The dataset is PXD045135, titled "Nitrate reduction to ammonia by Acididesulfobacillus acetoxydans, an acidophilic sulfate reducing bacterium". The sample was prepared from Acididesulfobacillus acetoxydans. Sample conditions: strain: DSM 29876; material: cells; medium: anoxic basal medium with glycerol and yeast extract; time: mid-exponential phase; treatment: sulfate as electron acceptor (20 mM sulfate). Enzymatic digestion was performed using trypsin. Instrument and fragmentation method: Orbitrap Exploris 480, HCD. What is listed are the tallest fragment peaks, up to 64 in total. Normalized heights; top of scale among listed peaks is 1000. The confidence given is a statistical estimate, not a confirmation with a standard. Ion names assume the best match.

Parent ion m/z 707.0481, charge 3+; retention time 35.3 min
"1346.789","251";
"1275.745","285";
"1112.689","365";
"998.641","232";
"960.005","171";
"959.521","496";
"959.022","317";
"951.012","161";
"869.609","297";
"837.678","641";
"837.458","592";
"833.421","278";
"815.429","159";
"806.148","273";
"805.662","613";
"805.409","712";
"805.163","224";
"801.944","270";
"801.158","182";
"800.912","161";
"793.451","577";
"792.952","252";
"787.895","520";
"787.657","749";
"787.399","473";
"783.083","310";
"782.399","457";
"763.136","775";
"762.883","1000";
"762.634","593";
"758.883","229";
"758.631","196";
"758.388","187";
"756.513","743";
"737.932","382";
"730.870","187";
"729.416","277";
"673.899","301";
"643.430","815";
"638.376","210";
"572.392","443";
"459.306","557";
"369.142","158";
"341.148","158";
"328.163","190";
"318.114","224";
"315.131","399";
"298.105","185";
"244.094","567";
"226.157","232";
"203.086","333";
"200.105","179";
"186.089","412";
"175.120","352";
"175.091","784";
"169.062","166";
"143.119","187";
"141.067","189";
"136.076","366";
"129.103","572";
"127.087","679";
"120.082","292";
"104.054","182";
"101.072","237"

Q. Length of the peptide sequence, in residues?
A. A total of 19 residues.

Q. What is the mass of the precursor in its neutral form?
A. Neutral mass: 2118.122 Da; formula: (m/z − 1.00728) × 3.

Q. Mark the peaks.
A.
y6 643.430
a2 175.091
y7 756.513
y14-NH3 2+ 793.451
y4 459.306
y17 2+ isotope 959.521
y5 572.392
int. DQA 315.131
y13 2+ 737.932
Imm-Y 136.076
y10 1112.689
y1 175.120
b2 203.086
y17 2+ 959.022
y12 2+ 673.899
y8 869.609
y11 1275.745
y13-NH3 2+ 729.416
y14-H2O 2+ 792.952
y12 1346.789
Imm-Q 101.072
y9 998.641
b3 318.114
y11 2+ 638.376
int. QAQ 328.163
Imm-M 104.054

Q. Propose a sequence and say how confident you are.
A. AMDQAQQAYNELLALGVKR (confidence 0.90)

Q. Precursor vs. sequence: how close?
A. The expected m/z is 707.0370, making the error +15.7 ppm.

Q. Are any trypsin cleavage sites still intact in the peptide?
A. Cleavage was missed after K18, for a total of 1.

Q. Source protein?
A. Flavin-dependent thymidylate synthase (thyX, A0A8S0WLM2), residues 125 to 143.

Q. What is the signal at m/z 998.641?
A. m/z 998.641, ion y9, the last 9 residues (ELLALGVKR), charge 1+.